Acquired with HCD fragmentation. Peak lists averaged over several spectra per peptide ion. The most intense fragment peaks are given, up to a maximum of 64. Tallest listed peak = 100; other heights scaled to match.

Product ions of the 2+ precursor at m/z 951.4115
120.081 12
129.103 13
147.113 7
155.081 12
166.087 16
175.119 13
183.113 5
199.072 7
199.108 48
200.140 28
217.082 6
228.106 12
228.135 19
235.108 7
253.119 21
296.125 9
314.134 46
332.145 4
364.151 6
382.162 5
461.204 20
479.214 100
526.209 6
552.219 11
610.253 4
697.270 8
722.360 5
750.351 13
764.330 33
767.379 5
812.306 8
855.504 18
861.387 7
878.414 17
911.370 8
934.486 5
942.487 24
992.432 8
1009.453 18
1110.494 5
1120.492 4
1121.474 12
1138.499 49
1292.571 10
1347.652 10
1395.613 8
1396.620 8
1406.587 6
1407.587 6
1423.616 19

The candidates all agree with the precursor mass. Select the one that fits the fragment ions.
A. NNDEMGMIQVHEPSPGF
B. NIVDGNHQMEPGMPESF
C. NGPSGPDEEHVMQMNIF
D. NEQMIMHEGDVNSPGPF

NIVDGNHQMEPGMPESF, listed as B.

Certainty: 99%
Fragment matches:
ion	m/z
imm F	120.081
internal PG	155.081
y1	166.087
internal ES-H2O	199.072
a2	200.140
internal ES	217.082
b2	228.135
y2-H2O	235.108
y2	253.119
internal PES-H2O	296.125
internal PES	314.134
y3-H2O	364.151
y3	382.162
y4-H2O	461.204
y4	479.214
internal HQME	526.209
y5	610.253
a7	722.360
b7	750.351
y7	764.330
b8-NH3	861.387
b8	878.414
b9-NH3	992.432
b9	1009.453
a10	1110.494
b10-H2O	1120.492
b10-NH3	1121.474
b10	1138.499
b12	1292.571
a13	1395.613
a13 isotope	1396.620
b13-NH3	1406.587
b13-NH3 isotope	1407.587
b13	1423.616